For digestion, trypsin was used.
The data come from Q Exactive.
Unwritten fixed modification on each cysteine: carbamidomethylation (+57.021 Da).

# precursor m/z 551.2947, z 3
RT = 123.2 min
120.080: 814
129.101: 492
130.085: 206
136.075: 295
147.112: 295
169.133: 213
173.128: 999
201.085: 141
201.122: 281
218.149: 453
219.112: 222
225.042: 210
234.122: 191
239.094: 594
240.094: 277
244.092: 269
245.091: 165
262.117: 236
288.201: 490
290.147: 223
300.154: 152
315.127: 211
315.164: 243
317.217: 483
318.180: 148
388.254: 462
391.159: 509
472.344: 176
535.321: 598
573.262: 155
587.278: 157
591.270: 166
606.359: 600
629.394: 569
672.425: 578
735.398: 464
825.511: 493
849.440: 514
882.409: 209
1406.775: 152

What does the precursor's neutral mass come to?
The expression (m/z − 1.00728) × 3 evaluates to 1650.862 Da.

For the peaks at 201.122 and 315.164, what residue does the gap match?
Gap: 114.042 | Match: asparagine (N) | Residue mass: 114.043

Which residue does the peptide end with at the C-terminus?
Lysine, K.

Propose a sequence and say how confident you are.
TVNFELVNEAFAVAK (99%)

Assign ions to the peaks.
120.080 -> immonium F; 129.101 -> y1-H2O; 130.085 -> y1-NH3; 147.112 -> y1; 173.128 -> a2; 201.085 -> internal EA; 201.122 -> b2; 218.149 -> y2; 219.112 -> internal AF; 234.122 -> internal NF-CO; 244.092 -> internal NE; 262.117 -> internal NF; 290.147 -> internal AFA; 315.127 -> internal NEA; 315.164 -> b3; 317.217 -> y3; 318.180 -> internal FAV; 388.254 -> y4; 391.159 -> internal NFE; 535.321 -> y5; 573.262 -> b5-H2O; 591.270 -> b5; 606.359 -> y6; 735.398 -> y7; 849.440 -> y8

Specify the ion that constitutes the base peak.
The ion at m/z 173.128 is a2, corresponding to the first 2 residues (TV), charge 1+, minus CO.

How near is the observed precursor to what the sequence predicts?
With a calculated m/z of 551.2945, the error comes to +0.3 ppm.

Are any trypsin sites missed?
No.

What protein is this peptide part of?
GPR139 (MEDL_64786, A0A8S3VDY2), residues 290 to 304.